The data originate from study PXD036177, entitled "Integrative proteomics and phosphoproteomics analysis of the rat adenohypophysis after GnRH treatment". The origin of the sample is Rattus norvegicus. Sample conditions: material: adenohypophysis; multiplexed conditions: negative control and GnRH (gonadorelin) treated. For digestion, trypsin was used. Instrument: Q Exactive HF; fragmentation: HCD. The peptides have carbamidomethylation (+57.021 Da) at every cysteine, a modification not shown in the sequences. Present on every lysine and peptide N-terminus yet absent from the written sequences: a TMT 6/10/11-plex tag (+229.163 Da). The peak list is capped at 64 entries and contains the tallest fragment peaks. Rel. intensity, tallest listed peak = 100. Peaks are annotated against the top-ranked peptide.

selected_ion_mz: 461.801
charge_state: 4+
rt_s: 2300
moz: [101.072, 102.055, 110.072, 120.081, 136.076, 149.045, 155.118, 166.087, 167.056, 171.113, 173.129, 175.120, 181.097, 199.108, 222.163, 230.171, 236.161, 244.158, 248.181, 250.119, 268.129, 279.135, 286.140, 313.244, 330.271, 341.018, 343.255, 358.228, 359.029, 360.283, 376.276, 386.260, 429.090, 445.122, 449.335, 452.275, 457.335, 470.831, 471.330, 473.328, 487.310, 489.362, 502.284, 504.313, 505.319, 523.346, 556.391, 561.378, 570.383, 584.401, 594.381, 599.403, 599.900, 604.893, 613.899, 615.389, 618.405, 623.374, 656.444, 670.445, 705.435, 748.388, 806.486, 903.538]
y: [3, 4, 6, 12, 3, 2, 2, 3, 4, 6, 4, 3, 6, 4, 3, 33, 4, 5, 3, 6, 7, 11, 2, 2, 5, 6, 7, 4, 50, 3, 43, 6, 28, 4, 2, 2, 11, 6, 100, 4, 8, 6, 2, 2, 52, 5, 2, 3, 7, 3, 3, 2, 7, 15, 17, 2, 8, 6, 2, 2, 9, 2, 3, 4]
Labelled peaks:
m/z 101.07: imm. Q
m/z 102.06: imm. E
m/z 171.11: int PT-CO
m/z 181.10: int PT-H2O
m/z 199.11: int PT
m/z 230.17: whole tag
m/z 244.16: y2-H2O²⁺
m/z 268.13: int PTS-H2O
m/z 286.14: int PTS
m/z 343.26: b1
m/z 376.28: y1
m/z 452.28: y6²⁺
m/z 471.33: b4²⁺
m/z 487.31: y2-H2O
m/z 505.32: y2
m/z 561.38: b6-H2O²⁺
m/z 570.38: b6²⁺
m/z 584.40: b3
m/z 604.89: b7-H2O²⁺
m/z 613.90: b7²⁺
m/z 618.41: y3
m/z 670.45: b8²⁺
m/z 705.44: y4
m/z 806.49: y5
m/z 903.54: y6
Match: IQLKPTSIEK
Conf.: confident, 99%
Modifications: only the fixed ones | Chemical formula: C76[13C]12H153N16[15N]3O22 | Calculated mass: 1843.1751 Da | Explained intensity: 60% | Species: Rattus norvegicus | Observed mass: 1843.175 Da | Stretches of unproven order: Q2-L3